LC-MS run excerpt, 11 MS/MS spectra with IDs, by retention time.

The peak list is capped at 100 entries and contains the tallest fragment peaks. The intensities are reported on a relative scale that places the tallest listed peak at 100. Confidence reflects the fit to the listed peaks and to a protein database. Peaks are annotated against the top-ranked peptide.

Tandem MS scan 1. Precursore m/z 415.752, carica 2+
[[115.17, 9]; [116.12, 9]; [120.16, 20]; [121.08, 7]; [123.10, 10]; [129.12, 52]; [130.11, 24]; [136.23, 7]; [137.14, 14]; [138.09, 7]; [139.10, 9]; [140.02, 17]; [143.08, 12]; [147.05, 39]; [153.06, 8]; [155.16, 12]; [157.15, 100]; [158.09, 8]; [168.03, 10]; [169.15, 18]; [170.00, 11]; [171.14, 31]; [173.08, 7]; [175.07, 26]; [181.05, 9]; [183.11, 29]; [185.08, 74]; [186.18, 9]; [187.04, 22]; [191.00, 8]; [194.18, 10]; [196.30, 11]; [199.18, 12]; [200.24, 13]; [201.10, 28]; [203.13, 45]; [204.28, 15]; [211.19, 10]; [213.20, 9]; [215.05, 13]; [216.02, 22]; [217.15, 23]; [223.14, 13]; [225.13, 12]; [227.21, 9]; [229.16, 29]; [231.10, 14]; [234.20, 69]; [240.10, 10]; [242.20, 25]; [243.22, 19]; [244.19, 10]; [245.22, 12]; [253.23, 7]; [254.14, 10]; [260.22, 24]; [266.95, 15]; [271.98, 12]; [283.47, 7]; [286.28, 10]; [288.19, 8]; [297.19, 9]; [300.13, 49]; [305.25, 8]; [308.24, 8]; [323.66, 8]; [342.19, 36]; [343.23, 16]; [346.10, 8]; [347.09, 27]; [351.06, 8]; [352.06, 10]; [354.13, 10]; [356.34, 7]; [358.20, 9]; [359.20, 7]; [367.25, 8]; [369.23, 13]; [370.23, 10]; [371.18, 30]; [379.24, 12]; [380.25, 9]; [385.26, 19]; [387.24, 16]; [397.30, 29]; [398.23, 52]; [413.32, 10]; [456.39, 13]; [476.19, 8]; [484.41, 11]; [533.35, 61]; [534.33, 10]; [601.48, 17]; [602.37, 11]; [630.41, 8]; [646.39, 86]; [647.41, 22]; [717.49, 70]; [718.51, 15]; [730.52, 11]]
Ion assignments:
mz,ion
157.15,a2
646.39,y6
185.08,b2
717.49,y7
234.20,y2
533.35,y5
129.12,y1-H2O
147.05,y1
347.09,y3
647.41,y6+i
718.51,y7+i
484.41,b5
534.33,y5+i
476.19,y4
Candidates:
  IALGEISK (confidence 0.99)
Chemical formula: C37H67N9O12
Matched intensity: 33%

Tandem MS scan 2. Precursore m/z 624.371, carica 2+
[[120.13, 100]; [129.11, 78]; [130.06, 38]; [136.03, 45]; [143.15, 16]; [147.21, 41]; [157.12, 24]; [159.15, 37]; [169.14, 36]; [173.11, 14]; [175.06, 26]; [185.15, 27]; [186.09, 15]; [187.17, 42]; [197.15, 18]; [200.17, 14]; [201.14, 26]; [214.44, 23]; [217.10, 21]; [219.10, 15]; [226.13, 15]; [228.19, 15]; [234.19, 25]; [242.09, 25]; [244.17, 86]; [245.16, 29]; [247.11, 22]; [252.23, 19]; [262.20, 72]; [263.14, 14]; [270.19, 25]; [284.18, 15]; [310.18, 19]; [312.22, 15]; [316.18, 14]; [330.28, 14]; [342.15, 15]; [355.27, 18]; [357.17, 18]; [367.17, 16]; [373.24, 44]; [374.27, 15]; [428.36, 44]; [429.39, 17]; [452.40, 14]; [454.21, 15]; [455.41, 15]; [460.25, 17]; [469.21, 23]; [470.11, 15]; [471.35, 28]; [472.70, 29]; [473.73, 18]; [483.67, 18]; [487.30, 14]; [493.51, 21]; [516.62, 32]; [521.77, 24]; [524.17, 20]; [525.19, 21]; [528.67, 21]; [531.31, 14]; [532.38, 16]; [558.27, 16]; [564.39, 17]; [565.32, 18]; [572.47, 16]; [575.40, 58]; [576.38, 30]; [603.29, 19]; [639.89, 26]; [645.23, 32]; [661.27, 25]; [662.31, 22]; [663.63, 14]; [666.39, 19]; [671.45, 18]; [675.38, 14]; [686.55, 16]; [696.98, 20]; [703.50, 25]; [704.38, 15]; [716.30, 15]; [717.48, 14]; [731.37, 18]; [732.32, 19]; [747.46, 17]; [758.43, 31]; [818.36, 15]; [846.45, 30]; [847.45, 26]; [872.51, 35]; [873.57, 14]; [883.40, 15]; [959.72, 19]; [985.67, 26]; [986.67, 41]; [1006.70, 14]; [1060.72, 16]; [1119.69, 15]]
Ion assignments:
mz,ion
129.11,y1-H2O
136.03,Imm-Y
147.21,y1
242.09,b2
469.21,b4
310.18,y2
666.39,y5
565.32,b5-NH3
564.39,b5-H2O
1119.69,y9
1006.70,y8
452.40,b4-NH3
Candidates:
  KINIINEIYK (confidence 0.90)
Chemical formula: C58H98N14O16
Matched intensity: 13%

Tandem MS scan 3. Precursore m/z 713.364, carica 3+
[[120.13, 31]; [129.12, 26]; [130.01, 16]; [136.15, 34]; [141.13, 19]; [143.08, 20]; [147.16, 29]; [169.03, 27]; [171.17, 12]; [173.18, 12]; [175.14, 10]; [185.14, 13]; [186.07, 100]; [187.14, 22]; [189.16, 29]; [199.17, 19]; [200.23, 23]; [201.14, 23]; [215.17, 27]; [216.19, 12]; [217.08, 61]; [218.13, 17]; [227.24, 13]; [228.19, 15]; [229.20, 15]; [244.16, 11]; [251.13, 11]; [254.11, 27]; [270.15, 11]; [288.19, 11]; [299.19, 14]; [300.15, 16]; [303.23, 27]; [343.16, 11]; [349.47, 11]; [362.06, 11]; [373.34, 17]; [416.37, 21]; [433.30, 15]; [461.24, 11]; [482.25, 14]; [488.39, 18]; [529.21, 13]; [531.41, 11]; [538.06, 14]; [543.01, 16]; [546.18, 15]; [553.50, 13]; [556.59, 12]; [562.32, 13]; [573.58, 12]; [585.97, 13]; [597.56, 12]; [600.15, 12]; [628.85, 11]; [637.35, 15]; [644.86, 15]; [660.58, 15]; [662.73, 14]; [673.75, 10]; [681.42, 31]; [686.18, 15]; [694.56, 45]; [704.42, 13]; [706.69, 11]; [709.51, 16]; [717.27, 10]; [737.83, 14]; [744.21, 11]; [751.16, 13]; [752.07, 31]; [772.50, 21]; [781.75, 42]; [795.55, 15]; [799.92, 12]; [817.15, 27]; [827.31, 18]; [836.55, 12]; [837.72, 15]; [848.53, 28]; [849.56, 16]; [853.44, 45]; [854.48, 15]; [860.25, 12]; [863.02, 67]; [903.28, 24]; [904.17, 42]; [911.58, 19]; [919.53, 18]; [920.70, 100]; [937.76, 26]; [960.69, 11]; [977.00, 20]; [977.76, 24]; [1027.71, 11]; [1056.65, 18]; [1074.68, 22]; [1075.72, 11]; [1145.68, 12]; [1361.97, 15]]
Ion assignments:
mz,ion
186.07,b2
920.70,y17^2
863.02,y16^2
781.75,y15^2
136.15,Imm-Y
681.42,y13^2
147.16,y1
303.23,y3
129.12,y1-H2O
937.76,y9
1074.68,y10
416.37,y4
977.00,y18^2
919.53,y9-H2O
228.19,y2-H2O
299.19,b3
737.83,y14^2
538.06,y10^2
1145.68,y11
836.55,y8
573.58,y11^2
1075.72,y10+i
Candidates:
  ANIDYSISEAHTTYGVIGVK (confidence 0.99)
Chemical formula: C95H148N24O32
Matched intensity: 33%

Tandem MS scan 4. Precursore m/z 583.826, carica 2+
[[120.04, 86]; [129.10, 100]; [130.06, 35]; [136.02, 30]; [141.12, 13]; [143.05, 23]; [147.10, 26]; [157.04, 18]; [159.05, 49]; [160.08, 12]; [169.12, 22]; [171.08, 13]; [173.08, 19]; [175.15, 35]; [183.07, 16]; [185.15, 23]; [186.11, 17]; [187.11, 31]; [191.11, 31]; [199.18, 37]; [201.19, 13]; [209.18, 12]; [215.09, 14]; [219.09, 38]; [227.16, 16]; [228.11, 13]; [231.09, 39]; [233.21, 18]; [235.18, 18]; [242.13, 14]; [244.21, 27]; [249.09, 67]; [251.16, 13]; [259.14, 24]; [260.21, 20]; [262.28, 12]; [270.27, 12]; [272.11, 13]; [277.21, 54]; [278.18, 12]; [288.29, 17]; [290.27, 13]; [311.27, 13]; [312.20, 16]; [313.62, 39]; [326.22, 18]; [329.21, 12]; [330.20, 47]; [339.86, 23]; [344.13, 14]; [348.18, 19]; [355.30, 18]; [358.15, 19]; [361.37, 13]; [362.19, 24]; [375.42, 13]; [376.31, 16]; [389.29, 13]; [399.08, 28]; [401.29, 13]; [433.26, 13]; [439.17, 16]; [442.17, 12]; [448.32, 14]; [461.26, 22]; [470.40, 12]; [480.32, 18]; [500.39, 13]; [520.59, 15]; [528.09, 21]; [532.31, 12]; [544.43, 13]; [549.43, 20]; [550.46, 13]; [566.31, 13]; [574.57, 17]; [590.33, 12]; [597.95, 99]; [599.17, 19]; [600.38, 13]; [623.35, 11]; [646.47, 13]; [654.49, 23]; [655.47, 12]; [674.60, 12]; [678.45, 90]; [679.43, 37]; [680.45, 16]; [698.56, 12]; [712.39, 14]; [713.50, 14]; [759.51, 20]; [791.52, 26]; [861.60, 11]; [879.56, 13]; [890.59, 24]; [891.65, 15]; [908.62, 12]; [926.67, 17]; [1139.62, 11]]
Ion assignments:
mz,ion
129.10,y1-H2O
678.45,y6
120.04,Imm-F
249.09,a2
277.21,b2
679.43,y6+i
136.02,Imm-Y
791.52,y7
147.10,y1
890.59,y8
259.14,b2-H2O
339.86,y6^2
358.15,b3-H2O
348.18,a3
480.32,y4
376.31,b3
891.65,y8+i
201.19,y2-NH3
Candidates:
  EFVLPTYVAK (confidence 0.98)
Chemical formula: C57H87N11O15
Matched intensity: 30%

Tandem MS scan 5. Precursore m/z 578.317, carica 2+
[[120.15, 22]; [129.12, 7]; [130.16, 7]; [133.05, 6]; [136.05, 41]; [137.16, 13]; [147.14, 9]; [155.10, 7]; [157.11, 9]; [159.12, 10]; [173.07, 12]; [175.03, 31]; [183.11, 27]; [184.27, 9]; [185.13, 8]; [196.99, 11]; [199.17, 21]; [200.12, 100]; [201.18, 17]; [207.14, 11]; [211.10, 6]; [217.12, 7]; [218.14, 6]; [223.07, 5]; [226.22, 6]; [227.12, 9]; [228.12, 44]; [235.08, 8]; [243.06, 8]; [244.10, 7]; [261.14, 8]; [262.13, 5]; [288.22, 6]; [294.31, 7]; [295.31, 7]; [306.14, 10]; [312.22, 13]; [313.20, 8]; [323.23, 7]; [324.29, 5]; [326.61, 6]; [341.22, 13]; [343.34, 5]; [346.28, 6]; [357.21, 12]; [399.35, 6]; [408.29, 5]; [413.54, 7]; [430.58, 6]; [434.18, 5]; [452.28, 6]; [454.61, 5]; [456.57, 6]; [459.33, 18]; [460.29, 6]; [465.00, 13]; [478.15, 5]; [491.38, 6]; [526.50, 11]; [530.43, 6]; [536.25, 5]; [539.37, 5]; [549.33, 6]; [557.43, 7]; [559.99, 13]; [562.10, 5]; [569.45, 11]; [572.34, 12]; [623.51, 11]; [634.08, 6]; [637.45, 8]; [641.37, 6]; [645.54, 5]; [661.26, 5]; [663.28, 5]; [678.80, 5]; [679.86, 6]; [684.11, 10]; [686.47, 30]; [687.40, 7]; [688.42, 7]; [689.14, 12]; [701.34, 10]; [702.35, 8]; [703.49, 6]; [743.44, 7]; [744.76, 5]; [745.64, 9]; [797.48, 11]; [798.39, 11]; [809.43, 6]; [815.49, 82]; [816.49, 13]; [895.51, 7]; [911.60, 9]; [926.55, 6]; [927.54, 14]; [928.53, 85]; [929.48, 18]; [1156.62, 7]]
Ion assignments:
mz,ion
200.12,a2
928.53,y7
815.49,y6
228.12,b2
175.03,y1
686.47,y5
120.15,Imm-F
929.48,y7+i
459.33,y3
465.00,y7^2
816.49,y6+i
341.22,b3
312.22,y2
572.34,y4
569.45,precursor-H2O^2
798.39,y6-NH3
797.48,y6-H2O
157.11,y1-H2O
687.40,y5+i
323.23,b3-H2O
460.29,y3+i
211.10,b2-NH3
452.28,b4-H2O
408.29,y6^2
Candidates:
  NLIENLFHR (confidence 0.99)
Chemical formula: C52H82N16O14
Matched intensity: 47%

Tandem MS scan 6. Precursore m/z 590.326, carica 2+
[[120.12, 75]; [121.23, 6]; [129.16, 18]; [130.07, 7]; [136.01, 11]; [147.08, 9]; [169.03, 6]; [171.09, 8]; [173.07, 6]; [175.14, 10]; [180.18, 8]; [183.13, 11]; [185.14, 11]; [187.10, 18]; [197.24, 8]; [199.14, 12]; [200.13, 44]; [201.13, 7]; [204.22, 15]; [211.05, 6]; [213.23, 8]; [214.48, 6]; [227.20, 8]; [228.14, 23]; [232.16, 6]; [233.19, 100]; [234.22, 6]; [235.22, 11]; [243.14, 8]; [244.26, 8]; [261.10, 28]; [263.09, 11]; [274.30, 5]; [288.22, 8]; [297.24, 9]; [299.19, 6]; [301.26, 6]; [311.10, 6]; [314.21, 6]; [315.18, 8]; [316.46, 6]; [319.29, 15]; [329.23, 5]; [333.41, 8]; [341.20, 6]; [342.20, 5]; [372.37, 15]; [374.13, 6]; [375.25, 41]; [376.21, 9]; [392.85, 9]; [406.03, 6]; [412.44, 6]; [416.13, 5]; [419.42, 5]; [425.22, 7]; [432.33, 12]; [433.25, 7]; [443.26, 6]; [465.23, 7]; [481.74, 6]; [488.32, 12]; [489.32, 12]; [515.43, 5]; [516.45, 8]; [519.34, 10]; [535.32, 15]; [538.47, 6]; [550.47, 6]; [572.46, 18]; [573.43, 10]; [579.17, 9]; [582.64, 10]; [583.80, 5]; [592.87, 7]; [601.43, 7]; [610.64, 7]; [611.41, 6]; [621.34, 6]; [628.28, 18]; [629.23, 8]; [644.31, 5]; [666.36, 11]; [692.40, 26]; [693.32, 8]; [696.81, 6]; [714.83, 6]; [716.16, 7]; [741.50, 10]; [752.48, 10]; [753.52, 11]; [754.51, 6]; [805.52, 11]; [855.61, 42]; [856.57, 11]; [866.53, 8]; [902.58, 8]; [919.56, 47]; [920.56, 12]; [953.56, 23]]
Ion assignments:
mz,ion
233.19,a2
919.56,y8
375.25,b3
261.10,b2
692.40,y6
129.16,y1-H2O
319.29,y3
204.22,y2
432.33,y4
488.32,b4
920.56,y8+i
805.52,y7
147.08,y1
376.21,b3+i
693.32,y6+i
902.58,y8-NH3
243.14,b2-H2O
601.43,b5
Candidates:
  FINILM[+15.9949]IDGK (confidence 0.99)
Chemical formula: C54H90N12O15S
Matched intensity: 32%

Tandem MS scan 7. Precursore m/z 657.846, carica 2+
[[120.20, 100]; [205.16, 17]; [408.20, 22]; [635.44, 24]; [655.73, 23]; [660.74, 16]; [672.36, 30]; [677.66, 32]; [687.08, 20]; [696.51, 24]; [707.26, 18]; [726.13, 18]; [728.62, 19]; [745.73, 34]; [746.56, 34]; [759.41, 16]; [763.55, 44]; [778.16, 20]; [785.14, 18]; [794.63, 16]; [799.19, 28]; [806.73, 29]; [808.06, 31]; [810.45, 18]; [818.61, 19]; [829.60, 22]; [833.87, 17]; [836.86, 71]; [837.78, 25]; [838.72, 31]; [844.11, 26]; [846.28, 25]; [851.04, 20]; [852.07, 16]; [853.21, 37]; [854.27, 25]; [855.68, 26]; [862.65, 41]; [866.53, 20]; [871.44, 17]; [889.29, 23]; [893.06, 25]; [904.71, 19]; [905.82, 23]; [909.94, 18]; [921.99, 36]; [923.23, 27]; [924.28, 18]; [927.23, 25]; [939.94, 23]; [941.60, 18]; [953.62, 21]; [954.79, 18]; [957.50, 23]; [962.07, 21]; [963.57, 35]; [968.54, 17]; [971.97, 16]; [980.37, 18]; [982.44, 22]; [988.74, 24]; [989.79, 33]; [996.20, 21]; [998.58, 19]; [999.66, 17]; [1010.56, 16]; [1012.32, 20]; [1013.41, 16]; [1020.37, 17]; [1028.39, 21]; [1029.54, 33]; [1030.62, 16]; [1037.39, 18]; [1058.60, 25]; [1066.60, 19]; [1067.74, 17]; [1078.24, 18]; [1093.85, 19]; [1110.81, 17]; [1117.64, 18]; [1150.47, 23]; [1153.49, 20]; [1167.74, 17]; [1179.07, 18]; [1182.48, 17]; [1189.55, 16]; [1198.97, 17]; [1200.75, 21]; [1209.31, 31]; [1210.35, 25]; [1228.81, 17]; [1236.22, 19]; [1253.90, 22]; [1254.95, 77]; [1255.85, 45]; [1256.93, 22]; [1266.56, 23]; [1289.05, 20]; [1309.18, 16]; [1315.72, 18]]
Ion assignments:
mz,ion
763.55,y6
862.65,y7
963.57,y8
635.44,y5
408.20,y3
205.16,b2
1167.74,y10
1110.81,y9
794.63,b7
Candidates:
  FGFTVQNIFNK (confidence 0.90)
Chemical formula: C63H91N15O16
Matched intensity: 10%

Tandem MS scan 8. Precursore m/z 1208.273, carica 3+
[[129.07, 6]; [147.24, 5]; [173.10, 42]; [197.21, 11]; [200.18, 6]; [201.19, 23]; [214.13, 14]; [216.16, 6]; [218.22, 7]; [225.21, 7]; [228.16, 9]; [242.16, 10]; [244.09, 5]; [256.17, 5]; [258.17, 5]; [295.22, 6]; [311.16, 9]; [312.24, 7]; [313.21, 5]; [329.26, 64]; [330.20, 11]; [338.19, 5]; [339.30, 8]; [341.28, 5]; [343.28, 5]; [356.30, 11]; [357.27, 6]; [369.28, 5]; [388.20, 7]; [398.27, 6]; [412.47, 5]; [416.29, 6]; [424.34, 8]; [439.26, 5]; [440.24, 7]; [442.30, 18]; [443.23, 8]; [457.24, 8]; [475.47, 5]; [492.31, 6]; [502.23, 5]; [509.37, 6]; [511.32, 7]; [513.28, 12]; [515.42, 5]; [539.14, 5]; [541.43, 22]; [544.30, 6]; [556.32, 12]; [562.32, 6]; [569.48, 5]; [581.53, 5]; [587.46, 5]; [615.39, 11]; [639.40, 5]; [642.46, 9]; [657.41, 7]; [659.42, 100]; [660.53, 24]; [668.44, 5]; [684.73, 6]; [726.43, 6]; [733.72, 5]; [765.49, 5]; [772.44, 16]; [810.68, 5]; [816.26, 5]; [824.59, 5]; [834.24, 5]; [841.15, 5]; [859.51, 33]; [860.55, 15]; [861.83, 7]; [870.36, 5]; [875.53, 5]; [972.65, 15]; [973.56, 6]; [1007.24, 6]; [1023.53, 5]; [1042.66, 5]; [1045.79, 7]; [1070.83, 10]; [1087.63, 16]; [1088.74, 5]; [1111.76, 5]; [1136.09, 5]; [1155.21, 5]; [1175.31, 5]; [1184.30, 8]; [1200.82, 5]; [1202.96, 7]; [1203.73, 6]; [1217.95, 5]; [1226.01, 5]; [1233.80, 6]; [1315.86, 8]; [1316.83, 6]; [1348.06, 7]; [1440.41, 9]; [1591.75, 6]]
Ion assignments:
mz,ion
659.42,y6
329.26,b3
173.10,a2
859.51,y8
660.53,y6+i
201.19,b2
442.30,b4
772.44,y7
1087.63,y10
972.65,y9
860.55,y8+i
556.32,b5
642.46,y6-NH3
1440.41,y26^2
311.16,b3-H2O
1315.86,y12
424.34,b4-H2O
657.41,b6
218.22,y2
200.18,y2-H2O
1316.83,y12+i
562.32,y5
973.56,y9+i
726.43,b7-H2O
147.24,y1
639.40,b6-H2O
1088.74,y10+i
1200.82,y11
Candidates:
  TVQLNTSANNDVQVHMLSNIQDIDISLPSQEAK (confidence 0.99)
Chemical formula: C152H252N44O56S
Matched intensity: 51%

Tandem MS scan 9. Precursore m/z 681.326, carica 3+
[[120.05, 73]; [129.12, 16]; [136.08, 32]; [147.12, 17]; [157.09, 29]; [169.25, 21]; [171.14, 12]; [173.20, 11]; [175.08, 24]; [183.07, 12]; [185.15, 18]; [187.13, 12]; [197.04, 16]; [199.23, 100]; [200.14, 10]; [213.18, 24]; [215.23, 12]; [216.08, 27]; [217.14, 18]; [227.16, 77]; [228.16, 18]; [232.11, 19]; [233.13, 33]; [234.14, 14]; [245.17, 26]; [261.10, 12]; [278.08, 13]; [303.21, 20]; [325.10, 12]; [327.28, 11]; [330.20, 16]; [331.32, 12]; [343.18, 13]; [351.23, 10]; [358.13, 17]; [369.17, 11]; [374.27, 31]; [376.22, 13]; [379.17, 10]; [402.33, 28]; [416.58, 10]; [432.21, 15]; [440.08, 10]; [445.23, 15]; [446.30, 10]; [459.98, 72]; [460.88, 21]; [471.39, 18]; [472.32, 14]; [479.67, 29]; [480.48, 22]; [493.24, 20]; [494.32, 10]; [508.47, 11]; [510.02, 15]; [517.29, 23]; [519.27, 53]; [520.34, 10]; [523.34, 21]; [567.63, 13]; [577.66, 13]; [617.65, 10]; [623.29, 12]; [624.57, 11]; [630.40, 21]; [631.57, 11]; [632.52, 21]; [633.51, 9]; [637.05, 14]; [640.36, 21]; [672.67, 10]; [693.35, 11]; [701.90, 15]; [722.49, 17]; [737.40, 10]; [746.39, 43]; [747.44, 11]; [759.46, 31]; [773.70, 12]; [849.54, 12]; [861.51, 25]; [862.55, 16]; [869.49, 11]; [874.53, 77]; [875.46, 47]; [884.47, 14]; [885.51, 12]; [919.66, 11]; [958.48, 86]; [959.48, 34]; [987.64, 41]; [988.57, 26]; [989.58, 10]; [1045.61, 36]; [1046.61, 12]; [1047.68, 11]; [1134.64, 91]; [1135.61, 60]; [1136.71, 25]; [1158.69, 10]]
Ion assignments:
mz,ion
958.48,y8
120.05,Imm-F
519.27,y4
746.39,y6
1045.61,y9
959.48,y8+i
136.08,Imm-Y
479.67,y8^2
157.09,y1-H2O
216.08,b2
861.51,y7 or b15-H2O^2
175.08,y1
640.36,b5
523.34,y9^2
303.21,y2
493.24,b4
330.20,b3
432.21,y3
701.90,y12^2
884.47,b7
623.29,b5-NH3
1046.61,y9+i
747.44,y6+i
737.40,b6
520.34,y4+i
Candidates:
  NTNYFPFLSPDNISEQR (confidence 0.99)
Chemical formula: C91H132N24O30
Matched intensity: 30%

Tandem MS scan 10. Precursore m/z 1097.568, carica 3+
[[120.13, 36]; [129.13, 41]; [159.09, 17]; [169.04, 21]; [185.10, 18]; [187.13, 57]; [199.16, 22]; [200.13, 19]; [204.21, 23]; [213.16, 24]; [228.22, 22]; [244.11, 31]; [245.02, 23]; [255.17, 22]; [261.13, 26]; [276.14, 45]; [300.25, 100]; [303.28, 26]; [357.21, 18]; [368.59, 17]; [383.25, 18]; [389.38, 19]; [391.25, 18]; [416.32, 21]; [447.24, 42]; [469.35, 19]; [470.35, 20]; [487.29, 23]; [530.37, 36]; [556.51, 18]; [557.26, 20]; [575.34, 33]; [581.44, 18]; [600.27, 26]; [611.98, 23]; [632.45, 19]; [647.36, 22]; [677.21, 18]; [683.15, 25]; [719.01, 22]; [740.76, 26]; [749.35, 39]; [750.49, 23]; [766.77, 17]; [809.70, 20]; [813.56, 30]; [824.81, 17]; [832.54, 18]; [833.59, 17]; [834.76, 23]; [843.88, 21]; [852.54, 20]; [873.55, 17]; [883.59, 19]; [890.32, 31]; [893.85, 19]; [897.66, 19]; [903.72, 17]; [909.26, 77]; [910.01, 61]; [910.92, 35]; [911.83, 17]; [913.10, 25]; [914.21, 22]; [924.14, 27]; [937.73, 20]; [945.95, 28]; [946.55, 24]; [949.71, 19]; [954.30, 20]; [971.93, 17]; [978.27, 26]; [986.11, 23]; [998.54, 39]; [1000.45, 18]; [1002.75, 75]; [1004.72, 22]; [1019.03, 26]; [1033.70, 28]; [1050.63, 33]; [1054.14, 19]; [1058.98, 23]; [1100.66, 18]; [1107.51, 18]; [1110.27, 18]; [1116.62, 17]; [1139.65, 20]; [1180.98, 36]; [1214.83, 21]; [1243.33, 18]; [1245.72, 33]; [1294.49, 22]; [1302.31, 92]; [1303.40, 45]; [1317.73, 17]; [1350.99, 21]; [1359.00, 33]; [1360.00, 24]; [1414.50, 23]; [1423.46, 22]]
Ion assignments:
mz,ion
300.25,b3
1302.31,y23^2
1002.75,y18^2
187.13,b2
447.24,b4
129.13,y1-H2O
120.13,Imm-F
1180.98,y21^2
530.37,y5
1359.00,y24^2
575.34,b5
945.95,y17^2
303.28,y3
204.21,y2
1214.83,y11
416.32,y4
832.54,y15^2
1100.66,y10
159.09,a2
Candidates:
  DALFQLNEENIILNQYASNKEEAINIVGK (confidence 0.99)
Chemical formula: C145H232N38O49
Matched intensity: 28%

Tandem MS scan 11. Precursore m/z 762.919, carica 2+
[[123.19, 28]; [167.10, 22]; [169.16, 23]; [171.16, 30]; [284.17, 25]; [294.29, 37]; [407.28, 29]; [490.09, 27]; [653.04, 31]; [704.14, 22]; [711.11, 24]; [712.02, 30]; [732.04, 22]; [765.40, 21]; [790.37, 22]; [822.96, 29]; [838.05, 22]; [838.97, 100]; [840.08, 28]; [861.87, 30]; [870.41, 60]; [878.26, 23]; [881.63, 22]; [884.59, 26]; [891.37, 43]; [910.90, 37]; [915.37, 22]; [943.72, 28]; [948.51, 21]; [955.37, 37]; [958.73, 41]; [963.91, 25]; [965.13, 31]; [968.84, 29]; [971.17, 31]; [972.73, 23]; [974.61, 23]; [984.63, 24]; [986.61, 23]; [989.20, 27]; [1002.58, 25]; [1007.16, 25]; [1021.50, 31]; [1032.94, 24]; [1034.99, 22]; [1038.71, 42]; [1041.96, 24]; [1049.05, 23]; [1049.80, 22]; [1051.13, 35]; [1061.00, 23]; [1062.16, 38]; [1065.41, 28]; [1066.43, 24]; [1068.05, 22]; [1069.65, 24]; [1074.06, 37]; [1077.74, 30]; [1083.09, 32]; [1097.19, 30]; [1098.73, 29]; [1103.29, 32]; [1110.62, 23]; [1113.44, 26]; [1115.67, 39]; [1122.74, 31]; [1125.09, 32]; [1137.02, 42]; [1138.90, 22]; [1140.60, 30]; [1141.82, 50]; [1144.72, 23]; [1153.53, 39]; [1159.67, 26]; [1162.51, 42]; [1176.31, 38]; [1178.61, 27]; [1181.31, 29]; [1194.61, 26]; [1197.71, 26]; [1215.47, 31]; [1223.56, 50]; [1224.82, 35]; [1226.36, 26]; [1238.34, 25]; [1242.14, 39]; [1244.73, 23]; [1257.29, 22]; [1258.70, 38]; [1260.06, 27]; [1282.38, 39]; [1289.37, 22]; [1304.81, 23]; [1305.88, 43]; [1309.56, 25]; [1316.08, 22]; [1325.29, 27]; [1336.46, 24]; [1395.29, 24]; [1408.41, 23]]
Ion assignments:
mz,ion
1223.56,y10
891.37,y7
1038.71,y8
294.29,y2
171.16,b2-H2O
407.28,y3
284.17,b3-H2O
Candidates:
  STIANFLEEILFK (confidence 0.90)
Chemical formula: C72H113N15O21
Matched intensity: 9%

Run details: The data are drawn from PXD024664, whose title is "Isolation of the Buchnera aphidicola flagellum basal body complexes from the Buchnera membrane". The sample originates from Buchnera aphidicola str. APS (Acyrthosiphon pisum). Experimental condition: strain: APS (symbiont of Acyrthosiphon pisum); material: Buchnera cells isolated from pea aphids; host: Acyrthosiphon pisum line LSR1, 4th instar. The protein sample was treated with trypsin for digestion. Note that the instrument was Orbitrap Fusion. Low-resolution MS/MS; allow 0.5 m/z on fragment masses.